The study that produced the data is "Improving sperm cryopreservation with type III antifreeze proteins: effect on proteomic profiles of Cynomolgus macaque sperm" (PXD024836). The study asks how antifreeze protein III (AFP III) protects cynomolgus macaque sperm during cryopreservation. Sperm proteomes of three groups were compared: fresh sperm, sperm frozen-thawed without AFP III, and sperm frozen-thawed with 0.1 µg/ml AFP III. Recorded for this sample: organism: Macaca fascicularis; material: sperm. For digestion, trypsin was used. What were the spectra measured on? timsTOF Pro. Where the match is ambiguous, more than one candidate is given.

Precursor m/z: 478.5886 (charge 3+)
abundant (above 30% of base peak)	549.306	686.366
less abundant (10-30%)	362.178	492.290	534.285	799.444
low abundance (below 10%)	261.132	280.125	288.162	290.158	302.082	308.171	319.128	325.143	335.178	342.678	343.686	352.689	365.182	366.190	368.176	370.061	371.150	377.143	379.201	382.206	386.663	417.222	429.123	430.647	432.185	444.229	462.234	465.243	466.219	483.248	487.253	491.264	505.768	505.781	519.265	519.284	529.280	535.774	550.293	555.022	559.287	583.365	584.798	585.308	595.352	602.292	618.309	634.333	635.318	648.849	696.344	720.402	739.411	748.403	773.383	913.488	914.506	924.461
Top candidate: HKTGPNLHGLFGR (99%)
Chemical formula: C64H100N22O16
Calculated monoisotopic mass: 1432.7688 Da
Precursor mass error: -17.3 ppm
Explained intensity: 60%
Bond coverage: 8 of 12
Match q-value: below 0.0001
Precursor neutral mass: 1432.744 Da
Order not fixed by the main ion series: K2-T3, G4-P5, F11-R13
What each peak is: 549.31 = y5, 686.37 = y6, 362.18 = y3-NH3, 799.44 = y7, 534.29 = y10²⁺, 492.29 = y4, 748.40 = b7, 635.32 = b6, 343.69 = y6²⁺, 648.85 = y12²⁺, 924.46 = b9-H2O, 720.40 = a7, 379.20 = y3, 519.27 = int. PNLHG, 913.49 = y8, 366.19 = b7-NH3²⁺, 382.21 = int. GPNL, 335.18 = y6-NH3²⁺, 519.28 = b10-H2O²⁺